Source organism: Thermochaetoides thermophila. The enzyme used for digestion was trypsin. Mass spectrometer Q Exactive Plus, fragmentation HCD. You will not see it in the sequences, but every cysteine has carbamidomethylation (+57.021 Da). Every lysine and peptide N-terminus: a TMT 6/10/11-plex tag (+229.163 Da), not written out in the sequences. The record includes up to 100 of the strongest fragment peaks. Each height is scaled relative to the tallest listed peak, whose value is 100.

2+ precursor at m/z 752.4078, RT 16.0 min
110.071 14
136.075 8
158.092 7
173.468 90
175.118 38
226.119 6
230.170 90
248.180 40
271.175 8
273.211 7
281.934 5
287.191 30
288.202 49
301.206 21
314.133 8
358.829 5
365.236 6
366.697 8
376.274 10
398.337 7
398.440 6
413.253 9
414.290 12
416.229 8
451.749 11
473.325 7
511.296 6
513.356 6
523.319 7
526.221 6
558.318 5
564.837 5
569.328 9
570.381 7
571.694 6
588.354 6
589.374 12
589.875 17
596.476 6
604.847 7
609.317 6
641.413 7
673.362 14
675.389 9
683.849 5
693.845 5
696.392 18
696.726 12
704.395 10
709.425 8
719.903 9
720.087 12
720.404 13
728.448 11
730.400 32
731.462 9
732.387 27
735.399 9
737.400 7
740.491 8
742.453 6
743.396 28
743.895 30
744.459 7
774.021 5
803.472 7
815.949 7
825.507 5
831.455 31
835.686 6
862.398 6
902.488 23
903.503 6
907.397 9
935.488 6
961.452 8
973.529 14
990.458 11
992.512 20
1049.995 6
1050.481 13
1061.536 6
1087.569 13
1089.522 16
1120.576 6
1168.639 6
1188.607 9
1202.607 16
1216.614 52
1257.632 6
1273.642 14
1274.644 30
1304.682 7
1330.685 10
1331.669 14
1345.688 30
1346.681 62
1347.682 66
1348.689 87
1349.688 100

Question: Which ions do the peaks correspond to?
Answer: 136.075 [imm(Y)] | 158.092 [y1-NH3] | 175.118 [y1] | 230.170 [tag ion] | 271.175 [y2-NH3] | 287.191 [b1] | 288.202 [y2] | 569.328 [b4] | 609.317 [y11++] | 673.362 [y6] | 704.395 [a5] | 732.387 [b5] | 743.396 [prec-H2O++] | 743.895 [prec-NH3++] | 831.455 [b6] | 902.488 [b7] | 935.488 [y8] | 973.529 [b8] | 992.512 [y9] | 1087.569 [b9] | 1120.576 [y10] | 1216.614 [b10]

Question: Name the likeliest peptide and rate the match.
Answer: GPQGYVAANEIR - 99%